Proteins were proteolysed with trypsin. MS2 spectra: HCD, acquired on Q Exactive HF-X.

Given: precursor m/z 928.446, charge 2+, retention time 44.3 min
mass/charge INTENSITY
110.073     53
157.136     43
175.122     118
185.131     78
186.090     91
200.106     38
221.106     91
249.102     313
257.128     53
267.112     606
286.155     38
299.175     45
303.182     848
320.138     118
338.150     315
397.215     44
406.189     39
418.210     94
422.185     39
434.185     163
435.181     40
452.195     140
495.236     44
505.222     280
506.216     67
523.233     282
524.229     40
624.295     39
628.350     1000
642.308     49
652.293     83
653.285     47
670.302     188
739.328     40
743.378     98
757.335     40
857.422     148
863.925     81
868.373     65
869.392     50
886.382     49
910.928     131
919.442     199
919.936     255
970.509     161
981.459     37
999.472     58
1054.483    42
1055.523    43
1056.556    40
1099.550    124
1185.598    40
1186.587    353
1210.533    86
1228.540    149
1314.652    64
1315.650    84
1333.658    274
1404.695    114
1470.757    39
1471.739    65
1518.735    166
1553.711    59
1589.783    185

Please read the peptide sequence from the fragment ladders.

The precursor appears at m/z 928.446 with charge 2+; its neutral mass is 1854.877 Da.

y ions, from the C-terminus, starting at water plus a proton (19.018):
y1 175.122: +156.104 = R
y2 303.182: +128.060 = Q
y3 418.210: +115.028 = D
y5 628.350: +210.140 = a gap, perhaps L/I + P
y6 743.378: +115.028 = D
y7 857.422: +114.044 = N
y8 970.509: +113.087 = L/I
y9 1099.550: +129.041 = E
y10 1186.587: +87.037 = S
y11 1333.658: +147.071 = F
y12 1404.695: +71.037 = A
y13 1518.735: +114.040 = N
y14 1589.783: +71.048 = A
Gap from the last y ion to MH+: 266.10 = a gap, perhaps E + H

b ions: N-terminus first, starting mass one proton (1.007):
b2 267.112: +266.105 = a gap, perhaps E + H
b3 338.150: +71.038 = A
b4 452.195: +114.045 = N
b5 523.233: +71.038 = A
b6 670.302: +147.069 = F
b7 757.335: +87.033 = S
b8 886.382: +129.047 = E
b9 999.472: +113.090 = L/I
b11 1228.540: +229.068 = a gap, perhaps D + N
b? 1553.711: +325.171 = residues left unassigned
Between the last b ion and the whole peptide (MH+ - H2O): 284.16 = a gap, perhaps Q + R

Together the steps give [gap 266.105]ANAFSELND[gap 210.140]DQR, with each open stretch written as its mass. Leu and Ile weigh the same, so both are written L.

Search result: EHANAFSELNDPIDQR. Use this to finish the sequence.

EH weighs 266.102, for the gap of 266.105.
PI weighs 210.137, for the gap of 210.140.
The peptide's calculated mass is 1854.850 Da.

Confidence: firm, 99%
Ions assigned: {"y5": 628.350, "y2": 303.182, "b2": 267.112, "y10": 1186.587, "b3": 338.150, "b2-H2O": 249.102, "b5": 523.233, "b5-H2O": 505.222, "y11": 1333.658, "precursor-NH3 2+": 919.936, "precursor-H2O 2+": 919.442, "b6": 670.302, "y14": 1589.783, "y13": 1518.735, "b4-H2O": 434.185, "y8": 970.509, "b11": 1228.540, "y7": 857.422, "b4": 452.195, "y9": 1099.550, "y1": 175.122, "b3-H2O": 320.138, "y12": 1404.695, "y6": 743.378, "y3": 418.210, "internal-AN": 186.090, "b11-H2O": 1210.533, "y11-H2O": 1315.650, "b6-H2O": 652.293, "y15 2+": 863.925, "b8-H2O": 868.373, "b14": 1553.711, "b9": 999.472, "imm(H)": 110.073, "internal-ANA": 257.128, "b8": 886.382, "a6": 642.308, "a5": 495.236, "b7-H2O": 739.328, "b8-NH3 2+": 435.181, "b7": 757.335, "y2-NH3": 286.155, "b9-H2O": 981.459}